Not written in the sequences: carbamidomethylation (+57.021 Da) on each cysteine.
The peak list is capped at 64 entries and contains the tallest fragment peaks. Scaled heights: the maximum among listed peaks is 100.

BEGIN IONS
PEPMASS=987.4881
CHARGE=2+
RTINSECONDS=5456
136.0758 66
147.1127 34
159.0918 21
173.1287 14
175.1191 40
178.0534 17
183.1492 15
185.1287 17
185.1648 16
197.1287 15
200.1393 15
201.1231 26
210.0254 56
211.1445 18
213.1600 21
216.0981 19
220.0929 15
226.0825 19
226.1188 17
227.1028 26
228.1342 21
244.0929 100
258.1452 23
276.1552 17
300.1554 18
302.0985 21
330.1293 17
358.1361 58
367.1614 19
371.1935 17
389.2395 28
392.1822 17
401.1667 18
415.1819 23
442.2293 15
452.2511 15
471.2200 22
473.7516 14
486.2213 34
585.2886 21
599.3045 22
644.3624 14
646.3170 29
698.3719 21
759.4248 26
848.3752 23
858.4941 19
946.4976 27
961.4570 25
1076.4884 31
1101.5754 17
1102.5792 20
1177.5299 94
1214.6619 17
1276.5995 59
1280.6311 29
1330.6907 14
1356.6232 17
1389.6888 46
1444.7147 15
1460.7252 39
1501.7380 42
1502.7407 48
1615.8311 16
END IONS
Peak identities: 1177.5299 (y10), 1276.5995 (y11), 1389.6888 (y12), 175.1191 (y1), 1460.7252 (y13), 1076.4884 (y9), 646.3170 (y5), 961.4570 (y8), 848.3752 (y7), 415.1819 (internal DDAL), 585.2886 (b6), 698.3719 (b7), 302.0985 (internal DDA), 300.1554 (internal DAL), 401.1667 (b4), 371.1935 (internal DALA), 330.1293 (b3)
ID: VDDALALVTDLSDNLEDR [99%]
Formula: C82H136N22O34; Theoretical neutral mass: 1972.9589 Da; Precursor mass error: +1.4 ppm; Cleavages seen: 11 of 17; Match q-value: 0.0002; From protein: N-alpha-acetyltransferase 15, NatA auxiliary subunit (PLOB_00018439, A0ABN8RER0); Residues the ladder does not order: V1-D3, S12-D13, N14-D17

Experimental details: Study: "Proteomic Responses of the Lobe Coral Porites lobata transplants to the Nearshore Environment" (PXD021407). The origin of the sample is Porites lobata. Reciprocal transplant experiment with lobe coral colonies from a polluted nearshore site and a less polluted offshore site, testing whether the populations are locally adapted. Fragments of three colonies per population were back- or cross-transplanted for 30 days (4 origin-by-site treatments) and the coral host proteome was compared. Sample conditions: material: coral fragment; extract: host S9 post-mitochondrial protein fraction, tryptic digest. The digestion used trypsin. Data were collected with HCD fragmentation on Q Exactive.